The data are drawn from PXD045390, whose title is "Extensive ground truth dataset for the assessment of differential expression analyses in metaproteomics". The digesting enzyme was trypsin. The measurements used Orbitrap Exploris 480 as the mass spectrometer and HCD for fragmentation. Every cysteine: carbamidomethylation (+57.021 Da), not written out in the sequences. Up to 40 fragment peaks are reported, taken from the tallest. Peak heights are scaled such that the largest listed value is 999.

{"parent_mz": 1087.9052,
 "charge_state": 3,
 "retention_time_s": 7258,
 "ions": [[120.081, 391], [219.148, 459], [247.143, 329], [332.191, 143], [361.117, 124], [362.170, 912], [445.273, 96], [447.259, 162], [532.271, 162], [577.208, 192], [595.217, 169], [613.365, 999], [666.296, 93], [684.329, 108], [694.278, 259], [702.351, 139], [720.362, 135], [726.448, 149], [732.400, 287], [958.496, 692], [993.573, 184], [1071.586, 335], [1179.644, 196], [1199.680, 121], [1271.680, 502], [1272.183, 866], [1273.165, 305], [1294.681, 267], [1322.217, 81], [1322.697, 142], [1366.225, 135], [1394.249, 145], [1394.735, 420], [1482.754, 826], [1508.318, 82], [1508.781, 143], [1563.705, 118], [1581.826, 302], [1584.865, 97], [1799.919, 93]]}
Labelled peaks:
m/z 732.400: y6
m/z 958.496: y8
m/z 1071.586: y9
m/z 1199.680: y10
m/z 1799.919: y15
m/z 1271.680: y22++
m/z 1322.217: y23++
m/z 1394.249: y25++
m/z 247.143: b2
m/z 362.170: b3
m/z 532.271: b5
m/z 720.362: b7
m/z 702.351: b7-H2O
m/z 219.148: a2
m/z 120.081: Imm-F
m/z 1272.183: y22++ iso1
Possible peptides: {"FVDLGSTPLANAYLTEEQLKLPEPSYPLR": 0.90}
Molecular formula: C150H233N35O46 | Theoretical neutral mass: 3260.6969 Da | Intensity explained: 50% | Bond coverage: 11 of 28 | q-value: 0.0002 | Observed mass: 3260.694 Da | Residues the ladder does not order: F1-V2, P8-L14, T15-L19, P22-E23, P24-R29